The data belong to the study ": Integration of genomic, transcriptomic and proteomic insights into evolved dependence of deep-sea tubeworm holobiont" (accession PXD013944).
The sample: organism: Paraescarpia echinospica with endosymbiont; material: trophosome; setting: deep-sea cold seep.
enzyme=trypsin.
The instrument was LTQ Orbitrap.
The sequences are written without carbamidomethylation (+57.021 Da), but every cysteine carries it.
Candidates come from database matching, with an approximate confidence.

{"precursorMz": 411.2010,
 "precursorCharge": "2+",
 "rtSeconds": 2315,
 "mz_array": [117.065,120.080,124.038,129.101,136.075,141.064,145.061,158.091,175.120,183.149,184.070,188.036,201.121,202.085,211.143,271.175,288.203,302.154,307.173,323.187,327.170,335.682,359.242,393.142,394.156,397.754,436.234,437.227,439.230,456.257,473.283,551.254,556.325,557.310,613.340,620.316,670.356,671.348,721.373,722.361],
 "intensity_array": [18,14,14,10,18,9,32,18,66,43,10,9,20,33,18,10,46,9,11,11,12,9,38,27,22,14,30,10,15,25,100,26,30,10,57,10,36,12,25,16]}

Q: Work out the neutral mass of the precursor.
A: First m/z − 1.00728, then × 2: 820.387 Da.

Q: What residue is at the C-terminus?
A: Arginine, written R.

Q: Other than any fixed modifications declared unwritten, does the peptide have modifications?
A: Yes. Modification(s): oxidation on M4.

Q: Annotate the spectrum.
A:
473.283: y4
175.120: y1
613.340: y6-CH4SO
288.203: y2
359.242: y3
202.085: b3
145.061: b2
456.257: y4-NH3
117.065: a2
158.091: y1-NH3
620.316: y5
271.175: y2-NH3
184.070: b3-H2O
302.154: y5-NH3++

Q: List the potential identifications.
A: SGGM[+15.9949]NALR
How sure: very strong

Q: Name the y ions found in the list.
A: y1, y2, y3, y4 and y5.

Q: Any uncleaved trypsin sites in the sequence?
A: There are none.

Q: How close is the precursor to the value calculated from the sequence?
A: Calculation gives m/z 411.2003, hence an error of +1.6 ppm.